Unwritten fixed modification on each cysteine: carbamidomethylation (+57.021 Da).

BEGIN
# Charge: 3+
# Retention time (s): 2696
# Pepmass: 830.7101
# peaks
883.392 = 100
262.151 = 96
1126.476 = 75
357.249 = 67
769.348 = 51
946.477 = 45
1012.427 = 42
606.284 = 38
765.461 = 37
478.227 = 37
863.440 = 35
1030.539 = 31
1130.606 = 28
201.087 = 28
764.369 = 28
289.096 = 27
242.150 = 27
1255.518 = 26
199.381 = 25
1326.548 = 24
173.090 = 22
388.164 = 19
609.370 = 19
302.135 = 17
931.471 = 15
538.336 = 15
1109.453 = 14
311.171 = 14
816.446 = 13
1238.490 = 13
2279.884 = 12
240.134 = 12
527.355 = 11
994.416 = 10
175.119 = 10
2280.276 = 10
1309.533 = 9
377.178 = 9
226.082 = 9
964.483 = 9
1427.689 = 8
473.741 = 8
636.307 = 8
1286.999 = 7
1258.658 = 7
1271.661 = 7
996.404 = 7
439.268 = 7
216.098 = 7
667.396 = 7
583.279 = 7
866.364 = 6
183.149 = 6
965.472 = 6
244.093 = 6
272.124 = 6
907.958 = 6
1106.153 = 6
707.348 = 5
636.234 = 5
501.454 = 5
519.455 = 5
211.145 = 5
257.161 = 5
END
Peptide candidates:
1. KQS(ph)IVAGVTAEAENENYQTDSR, probability 0.98
Modifications: phosphorylation on S3
Chemical formula: C99H161N30O43P
Calculated monoisotopic mass: 2489.1071 Da
Bond coverage: 17 of 21
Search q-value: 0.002
Observed mass: 2489.108 Da
Residues the ladder does not order: K1-Q2, S3-V5, A10-E11
Fragment annotation:
int TA 173.090
y1 175.119
int AE 201.087
int EN-CO 216.098
int EN-H2O 226.082
b2-NH3 240.134
int EN 244.093
b2 257.161
y2 262.151
int AEA 272.124
int TAE 302.135
y3 377.178
b4-H3PO4 439.268
b9-H2O++ 473.741
y4 478.227
b5-H3PO4 538.336
y5 606.284
b6-H3PO4 609.370
b5 636.307
b6 707.348
b7 764.369
b8-H3PO4 765.461
y6 769.348
b8 863.440
y7-NH3 866.364
y7 883.392
b9-H2O 946.477
b9 964.483
y8-H2O 994.416
y8 1012.427
y9-NH3 1109.453
y9 1126.476
y10-NH3 1238.490
y10 1255.518
y11-NH3 1309.533
y11 1326.548

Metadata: The specimen is from Schistosoma mansoni. Recorded for this sample: material: esophageal fragment; time: adult, 45 days after mouse infection. The protein sample was treated with trypsin for digestion.